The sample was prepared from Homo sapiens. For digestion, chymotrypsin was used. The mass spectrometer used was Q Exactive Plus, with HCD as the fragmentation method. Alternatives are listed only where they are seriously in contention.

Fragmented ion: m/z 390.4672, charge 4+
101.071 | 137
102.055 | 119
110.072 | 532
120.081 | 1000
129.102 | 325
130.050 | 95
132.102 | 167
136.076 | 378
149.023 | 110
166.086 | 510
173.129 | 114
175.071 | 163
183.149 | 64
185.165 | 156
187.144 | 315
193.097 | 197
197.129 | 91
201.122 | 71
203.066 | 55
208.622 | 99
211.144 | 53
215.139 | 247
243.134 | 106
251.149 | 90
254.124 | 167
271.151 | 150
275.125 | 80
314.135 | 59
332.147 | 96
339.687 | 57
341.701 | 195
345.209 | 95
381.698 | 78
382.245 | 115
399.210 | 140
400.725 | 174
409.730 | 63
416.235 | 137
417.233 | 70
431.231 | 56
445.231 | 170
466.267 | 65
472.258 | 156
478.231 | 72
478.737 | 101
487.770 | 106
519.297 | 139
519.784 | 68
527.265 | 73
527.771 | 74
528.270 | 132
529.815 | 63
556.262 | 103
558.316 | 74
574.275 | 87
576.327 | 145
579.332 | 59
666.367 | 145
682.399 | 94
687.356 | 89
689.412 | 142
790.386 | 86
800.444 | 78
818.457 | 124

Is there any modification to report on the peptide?
None to report.

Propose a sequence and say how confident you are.
1. NRQQTIELGHHIL | 99%

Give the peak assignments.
[(101.071, "Q immonium"), (102.055, "E immonium"), (110.072, "H immonium"), (132.102, "y1"), (254.124, "b2-NH3"), (271.151, "b2"), (332.147, "internal GHH"), (345.209, "y6++"), (382.245, "y3"), (399.210, "b3"), (400.725, "y7-H2O++"), (409.730, "y7++"), (445.231, "internal LGHH"), (466.267, "y8++"), (519.297, "y4"), (527.265, "b4"), (576.327, "y5"), (689.412, "y6"), (800.444, "y7-H2O"), (818.457, "y7")]

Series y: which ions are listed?
y1, y3, y4, y5, y6, y7 and y8.

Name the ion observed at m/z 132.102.
Peak m/z 132.102 -> y1: the last residue (L), charge 1+.

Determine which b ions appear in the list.
b2, b3 and b4.